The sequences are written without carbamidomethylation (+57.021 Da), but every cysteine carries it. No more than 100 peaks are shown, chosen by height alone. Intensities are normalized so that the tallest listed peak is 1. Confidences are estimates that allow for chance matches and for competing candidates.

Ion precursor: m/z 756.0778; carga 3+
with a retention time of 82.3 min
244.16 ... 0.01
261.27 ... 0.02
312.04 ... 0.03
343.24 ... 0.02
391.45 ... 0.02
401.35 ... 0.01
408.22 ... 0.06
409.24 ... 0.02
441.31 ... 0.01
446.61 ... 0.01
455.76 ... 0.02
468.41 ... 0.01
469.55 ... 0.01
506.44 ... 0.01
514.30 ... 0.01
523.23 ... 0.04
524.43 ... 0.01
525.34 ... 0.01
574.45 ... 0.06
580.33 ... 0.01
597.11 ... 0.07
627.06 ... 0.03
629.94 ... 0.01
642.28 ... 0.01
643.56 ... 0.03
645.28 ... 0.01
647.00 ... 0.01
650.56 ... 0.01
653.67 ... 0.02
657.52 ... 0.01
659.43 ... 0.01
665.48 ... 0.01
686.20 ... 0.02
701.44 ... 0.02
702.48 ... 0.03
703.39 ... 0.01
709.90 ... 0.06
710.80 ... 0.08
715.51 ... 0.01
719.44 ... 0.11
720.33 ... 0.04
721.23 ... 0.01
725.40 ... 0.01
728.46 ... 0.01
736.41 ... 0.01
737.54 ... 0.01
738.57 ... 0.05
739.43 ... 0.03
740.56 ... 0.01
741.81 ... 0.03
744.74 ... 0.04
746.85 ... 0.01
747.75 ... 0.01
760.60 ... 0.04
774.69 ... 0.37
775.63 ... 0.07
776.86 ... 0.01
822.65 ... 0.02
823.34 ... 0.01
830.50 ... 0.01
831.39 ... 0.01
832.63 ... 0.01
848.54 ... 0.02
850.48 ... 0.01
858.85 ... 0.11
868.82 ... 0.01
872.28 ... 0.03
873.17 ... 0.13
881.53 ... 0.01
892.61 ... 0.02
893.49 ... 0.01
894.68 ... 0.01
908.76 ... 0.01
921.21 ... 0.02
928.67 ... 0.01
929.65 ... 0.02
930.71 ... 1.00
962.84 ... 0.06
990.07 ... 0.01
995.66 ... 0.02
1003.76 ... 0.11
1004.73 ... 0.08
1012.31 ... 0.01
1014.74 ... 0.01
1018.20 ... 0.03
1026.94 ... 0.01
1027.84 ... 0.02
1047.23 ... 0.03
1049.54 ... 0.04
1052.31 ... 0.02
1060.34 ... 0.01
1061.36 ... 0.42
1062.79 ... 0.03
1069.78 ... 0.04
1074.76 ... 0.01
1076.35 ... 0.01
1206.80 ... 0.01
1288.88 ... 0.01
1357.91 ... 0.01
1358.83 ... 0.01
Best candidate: GREPITVRPGELLEPVDFNK - near certain
Modified residues: none | Calculated monoisotopic mass: 2265.2117 Da | Share of listed intensity explained: 25% | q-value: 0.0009 | Protein match: Pyruvate carboxylase (HNR31_000896, A0A7V9Z4Z8) | Order taken from the database: G1-E3, P4-E11, P15-V16, N19-K20
Fragment ions:
y2: 261.27
y3: 408.22
y3 iso1: 409.24
y4: 523.23
b11(2+): 597.11
b12(2+): 653.67
y6-NH3: 702.48
y6-NH3 iso1: 703.39
b13(2+): 709.90
y6: 719.44
y6 iso1: 720.33
b14(2+): 774.69
b17-H2O(2+): 921.21
y17(2+): 962.84
b18(2+): 1003.76
y18-H2O(2+): 1018.20

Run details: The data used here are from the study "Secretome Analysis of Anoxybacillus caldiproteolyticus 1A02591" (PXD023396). The sample is from Thermaerobacillus caldiproteolyticus. Proteolysis was carried out with trypsin. Fragmentation by CID; spectra measured on LTQ Orbitrap Elite. MS2 resolution: low (0.5 m/z tolerance).